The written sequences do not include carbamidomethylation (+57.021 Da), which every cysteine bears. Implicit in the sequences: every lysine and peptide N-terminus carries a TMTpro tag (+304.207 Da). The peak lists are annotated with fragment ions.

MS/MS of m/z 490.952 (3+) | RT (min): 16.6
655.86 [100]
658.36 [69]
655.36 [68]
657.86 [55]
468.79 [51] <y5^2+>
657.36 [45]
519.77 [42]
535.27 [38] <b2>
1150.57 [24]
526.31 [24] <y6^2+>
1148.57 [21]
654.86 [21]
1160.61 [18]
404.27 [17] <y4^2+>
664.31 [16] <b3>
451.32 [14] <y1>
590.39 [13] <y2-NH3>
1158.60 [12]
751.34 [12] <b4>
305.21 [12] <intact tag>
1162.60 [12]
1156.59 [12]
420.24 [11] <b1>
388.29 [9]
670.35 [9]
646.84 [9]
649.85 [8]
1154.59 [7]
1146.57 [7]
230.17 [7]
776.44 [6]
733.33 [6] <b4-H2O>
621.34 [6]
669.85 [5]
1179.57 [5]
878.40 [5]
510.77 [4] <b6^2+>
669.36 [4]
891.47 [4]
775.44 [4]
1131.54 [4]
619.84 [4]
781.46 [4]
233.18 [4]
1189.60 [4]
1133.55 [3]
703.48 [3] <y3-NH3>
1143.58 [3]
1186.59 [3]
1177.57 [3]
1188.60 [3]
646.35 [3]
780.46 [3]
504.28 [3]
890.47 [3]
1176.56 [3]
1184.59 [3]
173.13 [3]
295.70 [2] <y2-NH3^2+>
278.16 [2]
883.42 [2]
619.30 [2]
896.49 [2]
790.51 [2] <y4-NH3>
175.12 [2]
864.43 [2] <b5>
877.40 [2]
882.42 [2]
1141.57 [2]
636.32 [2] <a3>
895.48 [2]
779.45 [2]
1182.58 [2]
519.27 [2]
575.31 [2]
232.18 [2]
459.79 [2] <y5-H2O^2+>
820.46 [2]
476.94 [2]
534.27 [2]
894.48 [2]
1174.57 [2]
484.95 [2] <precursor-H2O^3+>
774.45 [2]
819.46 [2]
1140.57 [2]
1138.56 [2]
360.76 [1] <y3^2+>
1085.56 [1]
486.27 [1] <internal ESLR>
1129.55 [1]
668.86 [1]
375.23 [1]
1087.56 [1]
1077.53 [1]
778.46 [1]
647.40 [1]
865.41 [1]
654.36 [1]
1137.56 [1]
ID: DDESLRK
Confidence: 0.99
Mods: only the fixed ones
Calculated mass: 1469.8335 Da
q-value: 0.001
From protein: Rho GDP-dissociation inhibitor 1 (Arhgdia, Q99PT1)
Position in protein: 44-50
Species: Mus musculus
Observed mass: 1469.834 Da
Order taken from the database: none

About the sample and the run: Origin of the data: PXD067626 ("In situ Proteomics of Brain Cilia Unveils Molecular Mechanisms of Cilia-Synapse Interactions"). Organism of origin: Mus musculus. Conditions of this sample: extract: streptavidin-enriched biotinylated proteins; fraction: fraction 4. The protein sample was treated with trypsin for digestion. Fragmented by HCD.